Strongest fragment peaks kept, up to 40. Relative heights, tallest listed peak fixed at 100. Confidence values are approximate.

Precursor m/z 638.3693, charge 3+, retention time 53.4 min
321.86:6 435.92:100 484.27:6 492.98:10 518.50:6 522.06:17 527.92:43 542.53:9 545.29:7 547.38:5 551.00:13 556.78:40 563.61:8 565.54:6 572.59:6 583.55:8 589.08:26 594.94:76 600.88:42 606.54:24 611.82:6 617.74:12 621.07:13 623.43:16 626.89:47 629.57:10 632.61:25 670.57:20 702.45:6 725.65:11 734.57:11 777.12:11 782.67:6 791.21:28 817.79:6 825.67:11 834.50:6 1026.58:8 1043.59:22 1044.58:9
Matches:
* RLRSEIDNVKKQISNL: 99%
Molecular formula: C81H145N27O26
Monoisotopic mass: 1912.0854 Da
Error: +0.3 ppm
Explained intensity: 63%
Backbone bonds with an ion: 10 of 15
From protein: Keratin, type II cytoskeletal 1 (KRT1, P04264)
Measured neutral mass: 1912.086 Da
Peak annotations:
321.86 6 b5(2+)
435.92 100 b7(2+)
484.27 6 none
492.98 10 b8(2+)
518.50 6 none
522.06 17 none
527.92 43 b13(3+)
542.53 9 b9(2+)
545.29 7 none
547.38 5 none
551.00 13 none
556.78 40 b14(3+)
563.61 8 none
565.54 6 none
572.59 6 none
583.55 8 none
589.08 26 none
594.94 76 b15(3+)
600.88 42 none
606.54 24 b10(2+)
611.82 6 none
617.74 12 none
621.07 13 none
623.43 16 none
626.89 47 none
629.57 10 none
632.61 25 precursor-H2O(3+)
670.57 20 b11(2+)
702.45 6 y6
725.65 11 b12-H2O(2+)
734.57 11 b12(2+)
777.12 11 none
782.67 6 none
791.21 28 b13(2+)
817.79 6 none
825.67 11 b14-H2O(2+)
834.50 6 b14(2+)
1026.58 8 y9-NH3
1043.59 22 y9
1044.58 9 y9 iso1

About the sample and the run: Origin (species): Homo sapiens. The proteins were cleaved with chymotrypsin. Acquired with CID fragmentation. Fragment m/z values are accurate only to about 0.5.